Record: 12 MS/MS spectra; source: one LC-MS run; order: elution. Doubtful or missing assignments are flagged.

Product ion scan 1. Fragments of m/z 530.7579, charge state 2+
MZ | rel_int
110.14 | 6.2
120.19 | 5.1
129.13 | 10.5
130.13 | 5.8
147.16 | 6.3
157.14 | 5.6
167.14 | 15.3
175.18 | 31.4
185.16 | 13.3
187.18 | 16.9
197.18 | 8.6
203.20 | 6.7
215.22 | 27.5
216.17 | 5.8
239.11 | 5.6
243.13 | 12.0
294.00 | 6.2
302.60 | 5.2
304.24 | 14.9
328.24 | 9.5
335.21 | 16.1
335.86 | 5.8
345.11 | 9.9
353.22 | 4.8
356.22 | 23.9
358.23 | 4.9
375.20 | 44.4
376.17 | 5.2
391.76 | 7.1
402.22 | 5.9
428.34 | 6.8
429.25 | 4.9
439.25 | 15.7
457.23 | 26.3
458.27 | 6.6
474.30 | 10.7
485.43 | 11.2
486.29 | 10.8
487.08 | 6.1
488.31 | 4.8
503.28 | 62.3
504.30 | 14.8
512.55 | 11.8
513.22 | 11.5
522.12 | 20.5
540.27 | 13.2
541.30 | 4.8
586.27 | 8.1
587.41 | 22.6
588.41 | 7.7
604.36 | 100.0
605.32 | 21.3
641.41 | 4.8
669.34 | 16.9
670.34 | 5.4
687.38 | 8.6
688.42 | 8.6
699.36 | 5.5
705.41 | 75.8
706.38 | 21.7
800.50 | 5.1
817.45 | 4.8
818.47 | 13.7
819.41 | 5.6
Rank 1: E[Dehydrated]MLTTQAER
Probability: 85%
Precursor neutral mass: 1059.501 Da
Marked peaks: 157.14 is y1-H2O, 175.18 is y1, 215.22 is a2, 243.13 is b2, 304.24 is y2, 328.24 is a3, 353.22 is y6²⁺, 356.22 is b3, 358.23 is y3-NH3, 375.20 is y3, 376.17 is y3 isotope, 439.25 is b4-H2O, 457.23 is b4, 458.27 is b4 isotope, 503.28 is y4, 504.30 is y4 isotope, 540.27 is b5-H2O, 541.30 is b5-H2O isotope, 604.36 is y5, 605.32 is y5 isotope, 669.34 is b6-NH3, 670.34 is b6-NH3 isotope, 687.38 is y6-H2O, 688.42 is y6-NH3, 705.41 is y6, 706.38 is y6 isotope, 800.50 is y7-H2O, 818.47 is y7, 819.41 is y7 isotope

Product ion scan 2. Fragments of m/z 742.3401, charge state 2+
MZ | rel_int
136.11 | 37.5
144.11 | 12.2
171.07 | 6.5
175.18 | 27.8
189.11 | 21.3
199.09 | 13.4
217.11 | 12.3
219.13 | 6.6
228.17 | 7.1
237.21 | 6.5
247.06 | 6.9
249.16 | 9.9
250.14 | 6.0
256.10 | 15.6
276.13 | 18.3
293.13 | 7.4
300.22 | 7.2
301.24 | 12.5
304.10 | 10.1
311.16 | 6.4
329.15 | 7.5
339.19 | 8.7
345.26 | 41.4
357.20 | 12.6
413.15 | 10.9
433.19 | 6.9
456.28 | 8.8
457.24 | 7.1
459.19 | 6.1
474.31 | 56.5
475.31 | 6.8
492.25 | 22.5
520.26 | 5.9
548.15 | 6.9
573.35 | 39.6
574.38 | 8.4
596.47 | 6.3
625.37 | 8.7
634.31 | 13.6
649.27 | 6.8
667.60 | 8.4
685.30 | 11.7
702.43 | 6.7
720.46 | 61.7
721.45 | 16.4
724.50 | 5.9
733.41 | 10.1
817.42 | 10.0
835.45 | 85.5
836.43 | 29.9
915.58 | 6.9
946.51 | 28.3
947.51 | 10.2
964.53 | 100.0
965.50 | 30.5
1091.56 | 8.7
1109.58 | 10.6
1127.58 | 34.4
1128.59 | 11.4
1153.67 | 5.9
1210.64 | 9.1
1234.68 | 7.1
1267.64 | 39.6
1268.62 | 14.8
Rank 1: DTGT[Dehydrated]YEDFVEGLR
Probability: 85%
Precursor neutral mass: 1482.666 Da
Marked peaks: 136.11 is immonium Y, 175.18 is y1, 189.11 is a2, 199.09 is b2-H2O, 217.11 is b2, 256.10 is b3-H2O, 329.15 is a4, 339.19 is b4-H2O, 345.26 is y3, 357.20 is b4, 456.28 is y4-H2O, 474.31 is y4, 475.31 is y4 isotope, 492.25 is a5, 520.26 is b5, 573.35 is y5, 574.38 is y5 isotope, 625.37 is y11-H2O²⁺, 634.31 is y11²⁺, 649.27 is b6, 702.43 is y6-H2O, 720.46 is y6, 721.45 is y6 isotope, 733.41 is prec-H2O²⁺, 817.42 is y7-H2O, 835.45 is y7, 836.43 is y7 isotope, 946.51 is y8-H2O, 964.53 is y8, 965.50 is y8 isotope, 1109.58 is y9-H2O, 1127.58 is y9, 1128.59 is y9 isotope, 1210.64 is y10, 1267.64 is y11, 1268.62 is y11 isotope

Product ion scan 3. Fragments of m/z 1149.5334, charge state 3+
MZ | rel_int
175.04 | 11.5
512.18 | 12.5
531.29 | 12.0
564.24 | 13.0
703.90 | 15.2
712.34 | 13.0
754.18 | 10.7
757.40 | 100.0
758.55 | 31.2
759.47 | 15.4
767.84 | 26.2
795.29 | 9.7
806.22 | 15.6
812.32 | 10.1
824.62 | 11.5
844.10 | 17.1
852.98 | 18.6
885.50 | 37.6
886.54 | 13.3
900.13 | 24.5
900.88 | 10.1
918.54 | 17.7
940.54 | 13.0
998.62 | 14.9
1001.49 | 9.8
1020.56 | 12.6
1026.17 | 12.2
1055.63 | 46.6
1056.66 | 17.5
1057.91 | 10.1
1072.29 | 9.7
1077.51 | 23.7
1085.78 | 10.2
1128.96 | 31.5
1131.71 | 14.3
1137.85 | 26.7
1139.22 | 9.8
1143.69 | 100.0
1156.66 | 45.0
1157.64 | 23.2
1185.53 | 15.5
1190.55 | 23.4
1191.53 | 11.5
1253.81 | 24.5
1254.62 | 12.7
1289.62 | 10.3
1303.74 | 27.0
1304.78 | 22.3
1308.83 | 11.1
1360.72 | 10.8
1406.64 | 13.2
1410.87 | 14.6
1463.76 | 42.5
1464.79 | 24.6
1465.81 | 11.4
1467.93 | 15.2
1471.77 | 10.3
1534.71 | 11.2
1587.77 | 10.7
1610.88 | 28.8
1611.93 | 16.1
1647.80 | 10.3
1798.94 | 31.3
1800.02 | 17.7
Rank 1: EGSTHNWQHITDQIGMFC[Carbamidomethyl]FTGLKPEQVER selected as M+1
Probability: 80%
Precursor neutral mass: 3445.578 Da (M+1 peak)
Marked peaks: 175.04 is y1, 512.18 is b5, 531.29 is y4, 703.90 is b12²⁺, 757.40 is y6, 758.55 is y6 isotope, 767.84 is b13²⁺, 795.29 is b7-NH3, 806.22 is y13²⁺, 812.32 is b7, 824.62 is b14²⁺, 844.10 is b15-H2O²⁺, 852.98 is b15²⁺, 885.50 is y7, 886.54 is y7 isotope, 900.13 is y15²⁺, 918.54 is b16²⁺, 940.54 is b8, 998.62 is y8, 1020.56 is y17²⁺, 1055.63 is y9, 1056.66 is y9 isotope, 1072.29 is b18²⁺, 1077.51 is b9, 1128.96 is y19²⁺, 1156.66 is y10, 1157.64 is y10 isotope, 1185.53 is y20²⁺, 1190.55 is b10, 1191.53 is b10 isotope, 1253.81 is y21²⁺, 1303.74 is y11, 1304.78 is y11 isotope, 1308.83 is y22-H2O²⁺, 1406.64 is b12, 1410.87 is y23²⁺, 1463.76 is y12, 1464.79 is y12 isotope, 1467.93 is y24²⁺, 1534.71 is b13, 1610.88 is y13, 1611.93 is y13 isotope, 1647.80 is b14, 1798.94 is y15, 1800.02 is y15 isotope

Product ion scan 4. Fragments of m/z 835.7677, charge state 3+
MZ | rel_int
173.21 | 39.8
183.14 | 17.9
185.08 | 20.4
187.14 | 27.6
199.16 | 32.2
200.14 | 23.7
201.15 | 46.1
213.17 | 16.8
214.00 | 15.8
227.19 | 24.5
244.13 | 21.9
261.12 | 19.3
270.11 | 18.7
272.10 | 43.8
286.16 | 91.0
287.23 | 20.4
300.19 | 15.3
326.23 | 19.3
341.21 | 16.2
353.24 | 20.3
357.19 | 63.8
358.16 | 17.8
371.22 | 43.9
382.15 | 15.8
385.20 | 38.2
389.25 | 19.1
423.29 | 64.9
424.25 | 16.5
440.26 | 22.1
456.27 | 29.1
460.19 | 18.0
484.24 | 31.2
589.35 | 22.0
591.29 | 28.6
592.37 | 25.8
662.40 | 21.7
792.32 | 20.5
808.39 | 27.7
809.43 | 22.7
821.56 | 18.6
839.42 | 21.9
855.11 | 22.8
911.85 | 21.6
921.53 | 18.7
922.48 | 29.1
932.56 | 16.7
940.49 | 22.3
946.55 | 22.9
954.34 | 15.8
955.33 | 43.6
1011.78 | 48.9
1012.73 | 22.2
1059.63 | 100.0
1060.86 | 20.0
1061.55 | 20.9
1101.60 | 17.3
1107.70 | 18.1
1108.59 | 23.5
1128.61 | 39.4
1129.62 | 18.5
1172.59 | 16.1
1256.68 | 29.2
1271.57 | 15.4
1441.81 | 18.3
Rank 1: IGDVVLSID[Dehydrated]GINAQGMTHLEAQNK
Probability: 80%
Close rivals: IGDVVLS[Dehydrated]IDGINAQGMTHLEAQNK (5%)
Positional isomers that this scan does not fully resolve.
Precursor neutral mass: 2504.281 Da
Marked peaks (first sequence): 244.13 is y2-NH3, 261.12 is y2, 286.16 is b3, 357.19 is a4, 371.22 is y3-H2O, 385.20 is b4, 389.25 is y3, 456.27 is a5, 460.19 is y4, 484.24 is b5, 589.35 is y5, 839.42 is y7, 855.11 is y16²⁺, 911.85 is y17²⁺, 922.48 is y8-H2O, 940.49 is y8, 955.33 is y18²⁺, 1011.78 is y19²⁺, 1101.60 is y21-H2O²⁺, 1128.61 is y10, 1129.62 is y10 isotope, 1256.68 is y11, 1441.81 is y13

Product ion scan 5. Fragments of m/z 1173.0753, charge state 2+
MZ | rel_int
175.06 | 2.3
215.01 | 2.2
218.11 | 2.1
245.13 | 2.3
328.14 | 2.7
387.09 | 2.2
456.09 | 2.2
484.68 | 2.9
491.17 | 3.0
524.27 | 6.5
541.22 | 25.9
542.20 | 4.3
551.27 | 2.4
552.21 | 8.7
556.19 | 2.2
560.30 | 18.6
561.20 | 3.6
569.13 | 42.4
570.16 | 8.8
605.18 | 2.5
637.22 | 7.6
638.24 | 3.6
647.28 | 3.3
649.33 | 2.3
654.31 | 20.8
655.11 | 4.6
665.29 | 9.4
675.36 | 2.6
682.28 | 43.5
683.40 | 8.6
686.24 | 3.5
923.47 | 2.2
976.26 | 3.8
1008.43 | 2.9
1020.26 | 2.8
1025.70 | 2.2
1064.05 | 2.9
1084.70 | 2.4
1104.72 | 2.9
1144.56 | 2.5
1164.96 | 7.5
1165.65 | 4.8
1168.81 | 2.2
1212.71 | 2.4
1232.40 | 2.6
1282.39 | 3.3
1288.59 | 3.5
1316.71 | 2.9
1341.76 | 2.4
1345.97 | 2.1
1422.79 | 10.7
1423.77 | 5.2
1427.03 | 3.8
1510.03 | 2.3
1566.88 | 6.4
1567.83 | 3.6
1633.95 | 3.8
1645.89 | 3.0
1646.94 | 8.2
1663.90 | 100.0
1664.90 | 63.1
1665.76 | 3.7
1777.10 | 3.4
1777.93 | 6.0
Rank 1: YD[Dehydrated]GNHIPGSPLQFYVDAINSR
Probability: 80%
Precursor neutral mass: 2344.136 Da
Marked peaks: 175.06 is y1, 245.13 is y2-NH3, 541.22 is a5, 551.27 is b5-H2O, 552.21 is b5-NH3, 560.30 is y5, 561.20 is y5 isotope, 569.13 is b5, 570.16 is b5 isotope, 654.31 is a6, 665.29 is b6-NH3, 675.36 is y6, 682.28 is b6, 683.40 is b6 isotope, 923.47 is b9, 1084.70 is y9, 1212.71 is y10, 1422.79 is y12, 1423.77 is y12 isotope, 1566.88 is y14, 1567.83 is y14 isotope, 1645.89 is y15-H2O, 1646.94 is y15-NH3, 1663.90 is y15, 1664.90 is y15 isotope

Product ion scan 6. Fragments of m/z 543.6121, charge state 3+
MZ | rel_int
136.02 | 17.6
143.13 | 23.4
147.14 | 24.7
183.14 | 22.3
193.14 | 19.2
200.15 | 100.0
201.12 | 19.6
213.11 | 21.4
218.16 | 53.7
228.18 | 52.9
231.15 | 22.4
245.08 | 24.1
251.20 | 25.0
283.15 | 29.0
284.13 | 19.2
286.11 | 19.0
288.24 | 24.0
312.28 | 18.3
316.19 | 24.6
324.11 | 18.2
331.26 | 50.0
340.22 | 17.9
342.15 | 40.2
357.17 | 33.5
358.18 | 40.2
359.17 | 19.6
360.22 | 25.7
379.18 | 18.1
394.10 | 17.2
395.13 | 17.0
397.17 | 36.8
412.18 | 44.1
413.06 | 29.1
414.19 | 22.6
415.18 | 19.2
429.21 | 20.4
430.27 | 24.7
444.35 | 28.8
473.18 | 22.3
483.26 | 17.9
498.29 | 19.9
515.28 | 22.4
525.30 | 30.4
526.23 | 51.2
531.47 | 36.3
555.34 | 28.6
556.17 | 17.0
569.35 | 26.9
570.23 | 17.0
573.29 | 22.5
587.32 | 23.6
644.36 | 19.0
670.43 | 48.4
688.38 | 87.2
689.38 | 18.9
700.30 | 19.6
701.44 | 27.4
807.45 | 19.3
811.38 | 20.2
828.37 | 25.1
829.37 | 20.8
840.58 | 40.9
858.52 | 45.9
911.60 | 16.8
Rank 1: NLTEEMAGLD[Dehydrated]EIIAK
Probability: 55%
Close rivals: NLTEE[Dehydrated]MAGLDEIIAK (10%); NLTE[Dehydrated]EMAGLDEIIAK (10%); NLT[Dehydrated]EEMAGLDEIIAK (5%)
Positional isomers that this scan does not fully resolve.
Precursor neutral mass: 1627.814 Da
Marked peaks (first sequence): 147.14 is y1, 200.15 is a2 or y2-H2O, 218.16 is y2, 228.18 is b2, 331.26 is y3, 430.27 is a4, 444.35 is y4, 555.34 is y5-H2O, 573.29 is y5, 587.32 is b5, 670.43 is y6, 700.30 is b6-H2O, 701.44 is y13²⁺, 828.37 is b8-H2O, 840.58 is y8, 911.60 is y9

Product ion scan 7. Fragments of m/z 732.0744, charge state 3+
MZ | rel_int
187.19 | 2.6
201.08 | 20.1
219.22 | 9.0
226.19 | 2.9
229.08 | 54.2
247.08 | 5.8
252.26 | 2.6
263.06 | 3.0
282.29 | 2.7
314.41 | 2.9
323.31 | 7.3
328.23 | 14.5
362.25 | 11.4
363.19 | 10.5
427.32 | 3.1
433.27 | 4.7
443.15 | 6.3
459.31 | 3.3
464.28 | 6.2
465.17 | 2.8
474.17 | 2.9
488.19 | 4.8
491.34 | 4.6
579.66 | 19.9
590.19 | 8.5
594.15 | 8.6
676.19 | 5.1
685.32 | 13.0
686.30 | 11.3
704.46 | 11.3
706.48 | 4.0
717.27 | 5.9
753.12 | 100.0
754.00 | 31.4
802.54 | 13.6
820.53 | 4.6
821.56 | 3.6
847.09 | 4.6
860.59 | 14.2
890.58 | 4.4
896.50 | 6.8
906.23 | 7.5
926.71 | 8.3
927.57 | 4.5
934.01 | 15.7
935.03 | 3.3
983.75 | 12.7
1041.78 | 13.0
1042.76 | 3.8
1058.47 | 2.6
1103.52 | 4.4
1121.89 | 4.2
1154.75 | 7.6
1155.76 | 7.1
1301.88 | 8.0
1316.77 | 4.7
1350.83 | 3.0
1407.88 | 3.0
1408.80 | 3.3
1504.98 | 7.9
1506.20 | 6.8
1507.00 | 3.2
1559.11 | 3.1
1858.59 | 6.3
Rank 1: VEVFDVPGPVLDLKPVVTN[Deamidated]R
Probability: 30%
Precursor neutral mass: 2193.201 Da
Marked peaks: 201.08 is a2, 229.08 is b2, 328.23 is b3, 590.19 is b5, 753.12 is y14²⁺, 860.59 is y16²⁺, 934.01 is y17²⁺, 983.75 is y18²⁺, 1408.80 is y13

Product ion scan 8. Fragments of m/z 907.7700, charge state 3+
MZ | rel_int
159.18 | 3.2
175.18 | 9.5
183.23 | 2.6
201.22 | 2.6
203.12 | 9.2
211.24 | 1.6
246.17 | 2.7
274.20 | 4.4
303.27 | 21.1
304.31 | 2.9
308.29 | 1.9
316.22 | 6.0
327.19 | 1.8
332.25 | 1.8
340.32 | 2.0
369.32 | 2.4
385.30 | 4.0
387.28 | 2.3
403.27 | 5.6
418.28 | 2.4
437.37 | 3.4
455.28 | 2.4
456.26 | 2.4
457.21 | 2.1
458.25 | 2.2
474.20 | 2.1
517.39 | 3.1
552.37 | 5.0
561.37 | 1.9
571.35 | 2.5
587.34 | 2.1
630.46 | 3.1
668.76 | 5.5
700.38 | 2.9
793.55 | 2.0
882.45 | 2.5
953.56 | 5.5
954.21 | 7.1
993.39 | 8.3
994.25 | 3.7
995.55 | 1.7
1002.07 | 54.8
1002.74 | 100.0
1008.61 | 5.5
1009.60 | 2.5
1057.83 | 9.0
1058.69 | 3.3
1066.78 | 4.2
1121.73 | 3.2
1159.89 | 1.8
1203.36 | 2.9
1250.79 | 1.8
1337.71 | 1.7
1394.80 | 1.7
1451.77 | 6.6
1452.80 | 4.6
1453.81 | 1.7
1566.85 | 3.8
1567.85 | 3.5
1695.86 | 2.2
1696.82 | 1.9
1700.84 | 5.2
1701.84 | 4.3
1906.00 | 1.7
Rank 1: AMLSWEPPLEDGGSEITNYIVDKR selected as M+1
Probability: 55%
Precursor neutral mass: 2720.288 Da (M+1 peak)
Marked peaks: 159.18 is immonium W, 175.18 is y1, 203.12 is b2, 303.27 is y2, 316.22 is b3, 385.30 is b4-H2O, 403.27 is b4, 418.28 is y3, 517.39 is y4, 571.35 is b5-H2O, 630.46 is y5, 700.38 is b6-H2O, 793.55 is y6, 953.56 is y17²⁺, 993.39 is y18-H2O²⁺ or y18-NH3²⁺, 1002.07 is y18²⁺, 1008.61 is y8, 1009.60 is y8 isotope, 1057.83 is y19-H2O²⁺, 1066.78 is y19²⁺, 1121.73 is y9, 1203.36 is y21²⁺, 1250.79 is y10, 1337.71 is y11, 1394.80 is y12, 1451.77 is y13, 1452.80 is y13 isotope, 1566.85 is y14, 1567.85 is y14 isotope, 1695.86 is y15, 1696.82 is y15 isotope, 1906.00 is y17

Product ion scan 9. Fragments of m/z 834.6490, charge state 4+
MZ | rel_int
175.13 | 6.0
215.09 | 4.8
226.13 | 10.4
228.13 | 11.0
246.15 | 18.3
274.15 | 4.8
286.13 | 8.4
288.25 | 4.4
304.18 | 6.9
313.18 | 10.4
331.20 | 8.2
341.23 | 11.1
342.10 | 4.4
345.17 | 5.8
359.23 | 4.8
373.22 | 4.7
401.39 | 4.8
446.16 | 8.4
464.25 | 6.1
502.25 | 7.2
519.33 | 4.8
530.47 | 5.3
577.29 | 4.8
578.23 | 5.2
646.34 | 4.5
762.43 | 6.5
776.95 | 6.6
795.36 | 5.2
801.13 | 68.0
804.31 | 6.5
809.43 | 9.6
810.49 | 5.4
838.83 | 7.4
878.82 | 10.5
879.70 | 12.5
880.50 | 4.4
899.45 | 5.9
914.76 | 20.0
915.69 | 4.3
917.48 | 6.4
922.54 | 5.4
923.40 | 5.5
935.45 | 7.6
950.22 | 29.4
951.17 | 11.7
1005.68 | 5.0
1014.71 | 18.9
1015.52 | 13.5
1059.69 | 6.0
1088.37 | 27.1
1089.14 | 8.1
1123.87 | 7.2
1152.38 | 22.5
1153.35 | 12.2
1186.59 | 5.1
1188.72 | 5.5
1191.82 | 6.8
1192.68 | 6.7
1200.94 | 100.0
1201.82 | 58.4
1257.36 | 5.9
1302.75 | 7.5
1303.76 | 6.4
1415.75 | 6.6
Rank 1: SGTIC[Carbamidomethyl]SSELPGAFEAAGFHLN[Deamidated]EHLYNMIIR
Probability: 30%
Close rivals: SGTIC[Carbamidomethyl]SSELPGAFEAAGFHLNEHLYNMIIR selected as M+1 (10%)
Deamidation and a 13C precursor both add about 1 Da.
Precursor neutral mass: 3334.567 Da
Marked peaks (first sequence): 175.13 is y1, 228.13 is b3-H2O, 246.15 is b3, 288.25 is y2, 331.20 is a4, 341.23 is b4-H2O, 359.23 is b4, 401.39 is y3, 519.33 is b5, 530.47 is y8²⁺, 578.23 is a6, 646.34 is y5, 801.13 is y21³⁺, 804.31 is b8-H2O, 809.43 is y6, 810.49 is y6 isotope, 879.70 is y14²⁺, 914.76 is y15²⁺, 917.48 is b9-H2O, 922.54 is y7, 935.45 is b9, 950.22 is y16²⁺, 1059.69 is y8, 1088.37 is y18²⁺, 1152.38 is y20²⁺, 1188.72 is y9, 1200.94 is y21²⁺

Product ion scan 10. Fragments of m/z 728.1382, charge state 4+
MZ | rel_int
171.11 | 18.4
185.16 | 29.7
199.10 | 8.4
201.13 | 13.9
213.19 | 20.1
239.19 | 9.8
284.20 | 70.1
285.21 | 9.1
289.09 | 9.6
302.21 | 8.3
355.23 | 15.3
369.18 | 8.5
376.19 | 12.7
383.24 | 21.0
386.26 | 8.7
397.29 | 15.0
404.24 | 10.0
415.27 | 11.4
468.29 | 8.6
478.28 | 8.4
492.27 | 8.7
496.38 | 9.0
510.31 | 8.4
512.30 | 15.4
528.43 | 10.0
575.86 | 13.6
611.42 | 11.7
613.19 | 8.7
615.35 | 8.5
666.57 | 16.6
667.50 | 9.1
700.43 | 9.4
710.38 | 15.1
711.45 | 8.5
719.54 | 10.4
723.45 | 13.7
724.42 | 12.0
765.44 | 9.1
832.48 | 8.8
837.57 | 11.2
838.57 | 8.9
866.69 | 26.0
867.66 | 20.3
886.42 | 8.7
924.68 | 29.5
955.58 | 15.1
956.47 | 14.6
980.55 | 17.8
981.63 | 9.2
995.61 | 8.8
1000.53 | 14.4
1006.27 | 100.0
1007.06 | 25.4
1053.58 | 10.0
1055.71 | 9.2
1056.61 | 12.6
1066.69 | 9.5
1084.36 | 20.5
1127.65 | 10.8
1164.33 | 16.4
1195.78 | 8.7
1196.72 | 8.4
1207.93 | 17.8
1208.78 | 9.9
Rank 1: VALVLSGCGVYDGTEIHEASAILVHLSR
Probability: 99%
Precursor neutral mass: 2908.524 Da
Marked peaks: 171.11 is b2, 284.20 is b3, 383.24 is b4, 478.28 is b5-H2O, 496.38 is b5, 512.30 is y4, 611.42 is y5, 837.57 is y7, 924.68 is y17²⁺, 995.61 is y9, 1006.27 is y18²⁺, 1055.71 is y19²⁺, 1066.69 is y10, 1084.36 is y20²⁺, 1164.33 is y22²⁺, 1195.78 is y11, 1207.93 is y23²⁺

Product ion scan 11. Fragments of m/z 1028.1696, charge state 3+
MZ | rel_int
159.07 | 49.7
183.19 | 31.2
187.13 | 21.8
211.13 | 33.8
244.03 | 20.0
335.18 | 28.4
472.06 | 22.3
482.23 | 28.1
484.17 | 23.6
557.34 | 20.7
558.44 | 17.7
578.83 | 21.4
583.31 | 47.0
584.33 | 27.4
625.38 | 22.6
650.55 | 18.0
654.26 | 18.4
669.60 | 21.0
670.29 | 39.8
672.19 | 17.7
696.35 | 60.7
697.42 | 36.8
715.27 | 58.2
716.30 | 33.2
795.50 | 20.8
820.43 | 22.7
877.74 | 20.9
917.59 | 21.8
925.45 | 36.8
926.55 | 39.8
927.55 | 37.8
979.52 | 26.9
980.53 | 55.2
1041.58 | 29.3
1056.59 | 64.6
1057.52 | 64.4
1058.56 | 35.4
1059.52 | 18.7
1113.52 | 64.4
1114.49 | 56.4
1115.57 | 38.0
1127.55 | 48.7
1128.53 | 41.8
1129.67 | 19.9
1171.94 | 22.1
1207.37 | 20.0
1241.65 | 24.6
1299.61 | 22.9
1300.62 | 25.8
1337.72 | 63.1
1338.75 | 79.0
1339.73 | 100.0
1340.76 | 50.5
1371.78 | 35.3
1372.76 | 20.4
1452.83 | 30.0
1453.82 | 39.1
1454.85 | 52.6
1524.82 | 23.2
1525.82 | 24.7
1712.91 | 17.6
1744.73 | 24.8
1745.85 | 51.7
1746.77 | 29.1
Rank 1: ERWENPLMGWASTADPLSNMVLTFSTK selected as M+1
Probability: 50%
Close rivals: ERWENPLMGWASTADPLSN[Deamidated]MVLTFSTK (40%)
Precursor neutral mass: 3081.487 Da (M+1 peak)
Marked peaks (first sequence): 159.07 is immonium W, 335.18 is y3, 482.23 is y4, 557.34 is b9²⁺, 583.31 is y5, 650.55 is b10²⁺, 669.60 is y12²⁺, 696.35 is y6, 715.27 is b5, 716.30 is b5 isotope, 795.50 is y7, 925.45 is b7, 926.55 is y8, 1056.59 is b8, 1113.52 is b9, 1114.49 is b9 isotope, 1127.55 is y10, 1128.53 is y10 isotope, 1299.61 is b10, 1300.62 is b23²⁺, 1337.72 is y12, 1452.83 is y13, 1744.73 is b15

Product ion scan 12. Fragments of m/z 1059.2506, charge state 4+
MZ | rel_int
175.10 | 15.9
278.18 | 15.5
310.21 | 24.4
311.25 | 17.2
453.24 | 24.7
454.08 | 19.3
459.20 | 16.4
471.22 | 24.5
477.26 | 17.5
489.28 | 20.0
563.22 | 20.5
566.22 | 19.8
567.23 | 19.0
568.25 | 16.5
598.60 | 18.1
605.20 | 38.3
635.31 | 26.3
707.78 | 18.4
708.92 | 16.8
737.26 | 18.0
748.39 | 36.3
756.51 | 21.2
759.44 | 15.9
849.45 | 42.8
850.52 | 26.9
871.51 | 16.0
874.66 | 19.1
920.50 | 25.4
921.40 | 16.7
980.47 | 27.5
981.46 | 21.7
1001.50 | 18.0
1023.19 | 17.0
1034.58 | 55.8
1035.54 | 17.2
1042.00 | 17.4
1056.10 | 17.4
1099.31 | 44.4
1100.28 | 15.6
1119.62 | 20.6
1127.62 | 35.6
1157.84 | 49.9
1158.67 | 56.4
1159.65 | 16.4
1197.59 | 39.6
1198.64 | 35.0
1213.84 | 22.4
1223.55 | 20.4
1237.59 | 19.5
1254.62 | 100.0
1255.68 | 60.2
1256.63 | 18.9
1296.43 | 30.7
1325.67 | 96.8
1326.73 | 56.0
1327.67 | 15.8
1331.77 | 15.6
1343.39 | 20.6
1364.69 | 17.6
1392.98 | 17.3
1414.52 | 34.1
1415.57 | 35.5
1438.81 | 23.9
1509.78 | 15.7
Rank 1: NPVYEDFDFSEAPM[Oxidation]FTQPLVNTYAIAGYNATLNC[Carbamidomethyl]SVR selected as M+3
Probability: 55%
Close rivals: NPVYEDFDFSEAP[Oxidation]MFTQPLVNTYAIAGYNATLNC[Carbamidomethyl]SVR selected as M+3 (30%); NPVYEDFDFSEAPMFTQP[Oxidation]LVNTYAIAGYNATLNC[Carbamidomethyl]SVR selected as M+3 (10%)
Positional isomers that this scan does not fully resolve.
Precursor neutral mass: 4232.973 Da (M+3 peak)
Marked peaks (first sequence): 175.10 is y1, 635.31 is y5, 707.78 is b12²⁺, 748.39 is y6, 756.51 is b13²⁺, 849.45 is y7, 850.52 is y7 isotope, 920.50 is y8, 921.40 is y8 isotope, 980.47 is b8, 981.46 is b8 isotope, 1034.58 is y9, 1035.54 is y9 isotope, 1099.31 is y20²⁺, 1127.62 is b9, 1197.59 is y10, 1198.64 is y10 isotope, 1213.84 is y22²⁺, 1237.59 is y11-NH3, 1254.62 is y11, 1255.68 is y11 isotope, 1325.67 is y12, 1326.73 is y12 isotope, 1414.52 is b12, 1415.57 is b12 isotope, 1438.81 is y13, 1509.78 is y14

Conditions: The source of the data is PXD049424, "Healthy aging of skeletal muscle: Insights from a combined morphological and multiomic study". The biological material was derived from Homo sapiens. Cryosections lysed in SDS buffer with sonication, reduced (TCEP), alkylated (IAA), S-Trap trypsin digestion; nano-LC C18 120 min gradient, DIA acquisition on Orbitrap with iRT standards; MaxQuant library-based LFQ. Sample details: material: skeletal muscle biopsy; clinical group: healthy (no neuromuscular disorder); extract: whole tissue protein lysate, tryptic digest. The proteins had been digested by trypsin. Setup: Orbitrap Fusion Lumos, HCD. Fragments were measured at unit resolution, so match them within 0.5 m/z.